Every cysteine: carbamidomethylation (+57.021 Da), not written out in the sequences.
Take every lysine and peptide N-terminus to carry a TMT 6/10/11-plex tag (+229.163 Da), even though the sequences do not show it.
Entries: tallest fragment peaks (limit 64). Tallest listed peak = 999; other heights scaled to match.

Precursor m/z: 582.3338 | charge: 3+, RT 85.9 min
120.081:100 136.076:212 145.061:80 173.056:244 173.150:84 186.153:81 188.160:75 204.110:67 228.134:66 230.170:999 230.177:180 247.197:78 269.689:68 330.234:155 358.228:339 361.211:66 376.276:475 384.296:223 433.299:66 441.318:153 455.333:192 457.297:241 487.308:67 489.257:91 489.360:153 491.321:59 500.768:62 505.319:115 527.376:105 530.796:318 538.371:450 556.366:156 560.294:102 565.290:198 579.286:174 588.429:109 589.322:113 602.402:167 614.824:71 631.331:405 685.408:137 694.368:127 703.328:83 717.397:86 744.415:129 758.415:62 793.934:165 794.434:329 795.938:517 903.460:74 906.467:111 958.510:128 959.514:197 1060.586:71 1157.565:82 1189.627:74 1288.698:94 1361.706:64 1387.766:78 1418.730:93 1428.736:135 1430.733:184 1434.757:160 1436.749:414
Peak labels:
- y1 +K, 376.276
- y2 +I, 489.360
- y3 +V, 588.429
- y7, 1060.586
- y7^2, 530.796
- y8 +E, 1189.627
- y9 +V, 1288.698
- y10 +V, 1387.766
- b1 +Q, 358.228
- b2 +V, 457.297
- b3 +V, 556.366
- b4 +E, 685.408
- b8, 1157.565
- a1, 330.234
- imm(Y), 136.076
- whole tag, 230.170
Peptide: QVVESAYEVIK plus a sodium ion in place of a proton (+21.982 Da), site not determined - fairly high
Protein's organism: Homo sapiens | Measured neutral mass: 1743.980 Da

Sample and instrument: The sample derives from Homo sapiens. Sample details: run type: fraction series; material: cells; fraction: 3. Protease: trypsin. Acquisition: HCD on Q Exactive HF.